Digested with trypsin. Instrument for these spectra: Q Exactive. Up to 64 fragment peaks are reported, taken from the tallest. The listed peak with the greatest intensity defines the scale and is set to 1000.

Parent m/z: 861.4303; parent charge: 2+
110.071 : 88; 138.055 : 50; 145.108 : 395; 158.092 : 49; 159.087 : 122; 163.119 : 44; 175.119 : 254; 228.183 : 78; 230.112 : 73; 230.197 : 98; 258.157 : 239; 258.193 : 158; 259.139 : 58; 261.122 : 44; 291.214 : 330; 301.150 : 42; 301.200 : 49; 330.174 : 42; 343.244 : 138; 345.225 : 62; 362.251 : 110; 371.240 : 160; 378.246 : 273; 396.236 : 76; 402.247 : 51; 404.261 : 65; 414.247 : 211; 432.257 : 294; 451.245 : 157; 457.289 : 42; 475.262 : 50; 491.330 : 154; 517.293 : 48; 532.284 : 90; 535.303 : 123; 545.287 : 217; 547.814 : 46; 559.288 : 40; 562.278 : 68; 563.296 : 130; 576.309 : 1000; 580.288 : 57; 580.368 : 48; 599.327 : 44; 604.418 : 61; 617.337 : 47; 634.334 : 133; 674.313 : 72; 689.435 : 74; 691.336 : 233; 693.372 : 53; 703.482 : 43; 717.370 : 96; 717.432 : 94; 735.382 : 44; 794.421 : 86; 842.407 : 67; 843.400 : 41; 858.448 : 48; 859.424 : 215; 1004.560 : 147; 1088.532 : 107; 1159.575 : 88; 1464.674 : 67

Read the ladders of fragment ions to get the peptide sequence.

A precursor at m/z 861.4303 with charge 2+ means a neutral mass of 1720.846 Da.

y series, C-terminal end first, starting from the mass of water plus a proton (19.018):
y1 175.119: +156.101 = R
y? 475.262: +300.143 = residues left unassigned
y? 576.309: +101.047 = T
y? 691.336: +115.027 = a gap consistent with D
y? 859.424: +168.088 = a gap consistent with A + P
y? 1088.532: +229.108 = a gap consistent with Q + T
y? 1159.575: +71.043 = A
y? 1464.674: +305.099 = residues left unassigned
Last y ion to whole peptide (MH+): 257.18 = L/I with the terminal +144.10

b series from the N-terminal end, starting value H+ (1.007):
b1 258.193: +257.186 = L/I with the terminal +144.10
b2 345.225: +87.032 = S
b3 432.257: +87.032 = S
b4 563.296: +131.039 = M
b5 634.334: +71.038 = A
b6 735.382: +101.048 = T

Joining the ladders at b 735.382 and y 859.424: 128.05 = Q

So far the sequence reads [+144.1021]-LSSMATQ<gap 168.088><gap 115.027>T<gap 300.143>R, with masses in place of the unread parts. Mass does not tell L from I, so L stands for either.

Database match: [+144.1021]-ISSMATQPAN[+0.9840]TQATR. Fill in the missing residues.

- PA: calculated 168.090, observed 168.088
- N[+0.9840]: calculated 115.027, observed 115.027
- QAT: calculated 300.143, observed 300.143
Whole peptide: calculated 1720.854 Da, measured 1720.846.

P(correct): 99%
Annotation:
y1: 175.119
y4: 475.262
y5: 576.309
y6: 691.336
y8: 859.424
y10: 1088.532
y11: 1159.575
y11^2: 580.288
y14: 1464.674
b1: 258.193
b2: 345.225
b3: 432.257
b4: 563.296
b5: 634.334
b6: 735.382
y1-NH3: 158.092
y2-H2O: 258.157
y2-NH3: 259.139
y3-NH3: 330.174
y5-NH3: 559.288
y6-NH3: 674.313
y8-NH3: 842.407
b3-H2O: 414.247
b4-H2O: 545.287
b6-H2O: 717.370
a1: 230.197
a3: 404.261
a4: 535.303
TQ internal: 230.112
ATQ internal: 301.150
cleaved tag: 145.108